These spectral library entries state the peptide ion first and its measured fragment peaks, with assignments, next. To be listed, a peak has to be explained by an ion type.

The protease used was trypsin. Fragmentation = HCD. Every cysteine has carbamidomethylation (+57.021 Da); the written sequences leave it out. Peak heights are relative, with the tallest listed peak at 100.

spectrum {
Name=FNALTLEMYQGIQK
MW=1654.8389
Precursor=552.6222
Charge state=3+
# Mass;Intensity;Annotation
120.081;42;imm F
129.103;16;y1-H2O
130.087;13;y1-NH3
136.076;100;imm Y
147.113;14;y1
186.087;8;internal-NA
187.144;8;internal-LT-CO
215.140;10;internal-LT
257.161;12;y2-H2O
258.145;16;y2-NH3
262.119;20;b2
275.171;14;y2
292.130;13;internal-YQ
299.172;15;internal-NAL
333.156;20;b3
349.151;9;internal-YQG
388.255;6;y3
445.277;30;y4
529.277;11;b5-H2O
530.267;6;b5-NH3
547.291;7;b5
556.310;20;y5-NH3
573.337;18;y5
642.359;5;b6-H2O
736.400;33;y6
867.440;14;y7
996.485;8;y8
}
Estimated confidence: 0.99

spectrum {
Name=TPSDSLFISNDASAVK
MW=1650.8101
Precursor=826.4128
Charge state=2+
# Mass;Intensity;Annotation
120.081;28;imm F
129.103;33;y1-H2O
130.086;25;y1-NH3
147.113;36;y1
171.113;42;a2
185.092;17;internal-PS
199.107;36;b2
246.181;36;y2
268.130;14;b3-H2O
282.110;24;internal-PSD-H2O
300.120;52;internal-PSD
317.111;21;internal-SND
317.218;22;y3
387.152;26;internal-PSDS
401.168;38;b4
404.251;25;y4
470.187;28;b5-H2O
475.289;33;y5
488.201;37;b5
573.293;38;y6-NH3
583.272;46;b6-H2O
601.295;39;b6
748.353;41;b7
775.893;23;y15++
776.397;25;y15++ isotope
791.394;100;y8
904.474;73;y9
1051.546;85;y10
1233.635;25;y12-H2O
1251.671;28;y12
}
Estimated confidence: 0.99